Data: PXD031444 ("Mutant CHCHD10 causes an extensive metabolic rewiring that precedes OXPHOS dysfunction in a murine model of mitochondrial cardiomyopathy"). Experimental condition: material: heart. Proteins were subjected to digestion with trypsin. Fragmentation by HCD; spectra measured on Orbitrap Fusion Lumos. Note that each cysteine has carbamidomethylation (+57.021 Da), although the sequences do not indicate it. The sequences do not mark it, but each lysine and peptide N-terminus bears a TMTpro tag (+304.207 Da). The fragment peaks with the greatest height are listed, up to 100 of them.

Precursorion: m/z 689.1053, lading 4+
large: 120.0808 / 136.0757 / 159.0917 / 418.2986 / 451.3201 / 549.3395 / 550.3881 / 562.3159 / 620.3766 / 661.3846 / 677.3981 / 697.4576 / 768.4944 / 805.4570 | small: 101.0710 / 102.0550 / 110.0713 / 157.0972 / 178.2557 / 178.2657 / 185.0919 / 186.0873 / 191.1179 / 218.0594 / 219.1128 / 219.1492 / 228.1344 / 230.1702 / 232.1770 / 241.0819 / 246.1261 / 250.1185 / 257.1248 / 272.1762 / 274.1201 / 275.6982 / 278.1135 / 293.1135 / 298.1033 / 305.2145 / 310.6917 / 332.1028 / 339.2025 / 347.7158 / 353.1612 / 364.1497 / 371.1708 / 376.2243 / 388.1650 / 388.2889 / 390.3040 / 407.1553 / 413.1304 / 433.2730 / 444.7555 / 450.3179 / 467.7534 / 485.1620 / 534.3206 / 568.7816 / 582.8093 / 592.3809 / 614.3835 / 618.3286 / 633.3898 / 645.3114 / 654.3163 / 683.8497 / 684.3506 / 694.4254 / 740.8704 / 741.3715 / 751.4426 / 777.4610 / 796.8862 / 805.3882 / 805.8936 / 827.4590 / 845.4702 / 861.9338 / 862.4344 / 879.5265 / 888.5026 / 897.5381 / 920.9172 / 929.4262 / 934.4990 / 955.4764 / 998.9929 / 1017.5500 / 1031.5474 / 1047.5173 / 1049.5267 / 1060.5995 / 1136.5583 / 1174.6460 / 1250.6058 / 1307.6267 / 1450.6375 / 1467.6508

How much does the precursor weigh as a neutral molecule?
2752.392 Da, obtained as 4 × (m/z − 1.00728).

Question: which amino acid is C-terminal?
It is lysine (K).

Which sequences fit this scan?
QEVPSWLENMAFEHHYK
Confidence: 99%

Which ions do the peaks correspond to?
451.3201	y1
562.3159	b2
661.3846	b3
120.0808	immonium F
159.0917	immonium W
136.0757	immonium Y
614.3835	y2
751.4426	y3
433.2730	b1
845.4702	b5
305.2145	whole tag
741.3715	y9 2+ iso1
827.4590	b5-H2O
633.3898	a3
102.0550	immonium E
805.3882	y10 2+
796.8862	y10-NH3 2+
740.8704	y9 2+
888.5026	y4
618.3286	y7 2+
353.1612	int(PSW-H2O)
534.3206	a2
444.7555	y4 2+
191.1179	int(AF-CO)
376.2243	y3 2+
371.1708	int(PSW)
185.0919	int(PS)
861.9338	y11 2+
582.8093	y6 2+
1031.5474	b6
157.0972	int(PS-CO)
110.0713	immonium H
219.1128	int(AF)
274.1201	int(SW)
683.8497	y8 2+
101.0710	immonium Q
246.1261	int(SW-CO)
1017.5500	y5
Probably mixed in: LMAGQEDSNGCINYEAFVK [z=4] - b2 549.3395, y2 550.3881, b3 620.3766, b4 677.3981, y3 697.4576, y4 768.4944, b5 805.4570, y5 897.5381, b6 934.4990, b7 1049.5267, y6 1060.5995, b8 1136.5583, y7 1174.6460, b9 1250.6058, b10 1307.6267, b11 1467.6508